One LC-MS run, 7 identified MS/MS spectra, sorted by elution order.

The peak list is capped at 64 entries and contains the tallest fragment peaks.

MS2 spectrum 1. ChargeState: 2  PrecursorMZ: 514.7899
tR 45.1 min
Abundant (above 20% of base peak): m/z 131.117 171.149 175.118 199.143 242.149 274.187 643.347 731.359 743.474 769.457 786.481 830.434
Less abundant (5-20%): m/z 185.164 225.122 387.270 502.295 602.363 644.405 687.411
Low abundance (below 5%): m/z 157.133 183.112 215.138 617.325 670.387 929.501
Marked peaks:
y1 +R 175.118
y3 +VL 387.270
y4 +D 502.295
y5 +N(deam) 617.325
y6 +N 731.359
y7 +V 830.434
y8 +V 929.501
b2 +VV 199.143
a2 171.149
Sequence: VVVNN(deam)DVLR (fairly high, 95%)
Elemental formula: C44H77N13O15

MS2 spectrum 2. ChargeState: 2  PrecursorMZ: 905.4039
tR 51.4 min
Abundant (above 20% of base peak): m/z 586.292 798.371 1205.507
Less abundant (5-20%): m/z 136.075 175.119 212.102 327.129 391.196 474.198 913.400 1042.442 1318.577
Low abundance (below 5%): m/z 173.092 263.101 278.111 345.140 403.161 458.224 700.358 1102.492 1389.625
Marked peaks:
y5 586.292
y7 +PD 798.371
y8 +D 913.400
y9 +E 1042.442
y10 +Y 1205.507
y11 +L 1318.577
y12 +A 1389.625
b2 +FD 263.101
b4-H2O 403.161
b5-H2O 474.198
int. TA 173.092
int. DGTA 345.140
imm. Y 136.075
Sequence: FDGTALYEDPDPQRGE (high, 99%)
Elemental formula: C78H112N20O30
Cleavage: one end was not made by the enzyme

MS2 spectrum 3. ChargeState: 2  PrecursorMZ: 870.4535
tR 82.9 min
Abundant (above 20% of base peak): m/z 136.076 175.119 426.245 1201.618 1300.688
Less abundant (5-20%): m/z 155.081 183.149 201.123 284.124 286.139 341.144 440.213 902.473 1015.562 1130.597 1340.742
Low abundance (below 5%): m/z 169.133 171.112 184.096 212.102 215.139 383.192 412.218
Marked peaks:
y1 +R 175.119
y4 +PGP 426.245
y8 902.473
y9 +L 1015.562
y11 +GE 1201.618
y12 +V 1300.688
b2 +GP 155.081
b3 +G 212.102
b4 +E 341.144
b5 +V 440.213
a5 412.218
int. LT 215.139
int. PGE 284.124
int. GEV 286.139
int. PGEV 383.192
Sequence: GPGEVVGELTLFDPGPR (high, 99%)
Elemental formula: C78H122N20O25
Cleavage: one end was not made by the enzyme

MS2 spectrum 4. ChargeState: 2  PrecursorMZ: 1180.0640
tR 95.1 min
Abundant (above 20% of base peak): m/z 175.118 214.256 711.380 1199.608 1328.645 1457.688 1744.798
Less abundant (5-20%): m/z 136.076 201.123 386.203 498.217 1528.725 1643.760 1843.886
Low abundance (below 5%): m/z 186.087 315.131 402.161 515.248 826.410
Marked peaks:
y1 +R 175.118
y5 711.380
y6 +D 826.410
y9 +PYL 1199.608
y10 +E 1328.645
y11 +Q(deam) 1457.688
y12 +A 1528.725
y13 +D 1643.760
y14 +T 1744.798
y15 +V 1843.886
b2 +LS 201.123
b4 +NA 386.203
b5 +E 515.248
b5-NH3 498.217
int. NA 186.087
int. NAE 315.131
int. SNAE 402.161
imm. Y 136.076
Sequence: LSNAEVTDAQ(deam)EPYLDFFLER via the M+1 peak (fairly high, 90%)
Elemental formula: C106H156N24O37

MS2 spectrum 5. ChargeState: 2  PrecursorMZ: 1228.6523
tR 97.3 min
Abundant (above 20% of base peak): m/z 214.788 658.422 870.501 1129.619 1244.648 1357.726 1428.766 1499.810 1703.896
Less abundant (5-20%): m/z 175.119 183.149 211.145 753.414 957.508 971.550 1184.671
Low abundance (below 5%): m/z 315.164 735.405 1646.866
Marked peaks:
y1 +R 175.119
y6 658.422
y8 +PD 870.501
y9 +T 971.550
y11 +GT 1129.619
y12 +N(deam) 1244.648
y13 +L 1357.726
y14 +A 1428.766
y15 +A 1499.810
y16 +F 1646.866
y17 +G 1703.896
b4 315.164
b8 753.414
b10 +GF 957.508
b8-H2O 735.405
int. PI-CO 183.149
int. PI 211.145
Sequence: GSLGIDPIGFAALN(deam)GTTPDLSVIAR (high, 99%)
Elemental formula: C109H178N28O36

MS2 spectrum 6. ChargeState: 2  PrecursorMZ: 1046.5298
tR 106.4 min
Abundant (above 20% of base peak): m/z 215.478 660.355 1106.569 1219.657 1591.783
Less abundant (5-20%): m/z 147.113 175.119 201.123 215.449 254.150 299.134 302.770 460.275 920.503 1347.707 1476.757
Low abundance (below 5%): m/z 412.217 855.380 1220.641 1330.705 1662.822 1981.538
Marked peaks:
y1 +K 147.113
y4 +ALE 460.275
y6 +AE 660.355
y8 +FI 920.503
y10 +GE 1106.569
y11 +I 1219.657
y12 +Q 1347.707
y13 +E 1476.757
y14 +D 1591.783
y15 +A 1662.822
b3-H2O 254.150
b5-H2O 412.217
b9-H2O 855.380
int. SI 201.123
Sequence: ASISAADEQIGEFIAEALEK (high, 99%)
Elemental formula: C91H146N22O34
Cleavage: one end was not made by the enzyme

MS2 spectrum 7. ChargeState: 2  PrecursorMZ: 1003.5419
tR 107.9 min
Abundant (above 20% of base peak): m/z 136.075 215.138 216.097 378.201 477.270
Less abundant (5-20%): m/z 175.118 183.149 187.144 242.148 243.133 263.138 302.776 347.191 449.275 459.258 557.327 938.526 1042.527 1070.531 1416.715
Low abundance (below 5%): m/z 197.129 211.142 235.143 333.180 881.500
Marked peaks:
y3 +SQL 347.191
y5 +PI 557.327
y9 881.500
y10 +G 938.526
y14 1416.715
b2 +TL 215.138
b3 +Y 378.201
b4 +V 477.270
y2-H2O 242.148
y2-NH3 243.133
b2-H2O 197.129
b4-H2O 459.258
a2 187.144
a4 449.275
int. IP-CO 183.149
int. IP 211.142
int. SQ 216.097
int. YV-CO 235.143
int. YV 263.138
imm. Y 136.075
Sequence: TLYVIPFSM(ox)GPLGGPISQL (fairly high, 90%)
Elemental formula: C94H148N20O26S
Cleavage: one end was not made by the enzyme

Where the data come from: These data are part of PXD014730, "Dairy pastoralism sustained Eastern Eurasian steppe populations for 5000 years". Sample details: organism: Homo sapiens (ancient); material: dental calculus; extract: demineralized, SP3 protein extraction. The proteins were cleaved with trypsin. MS/MS acquired on Q Exactive.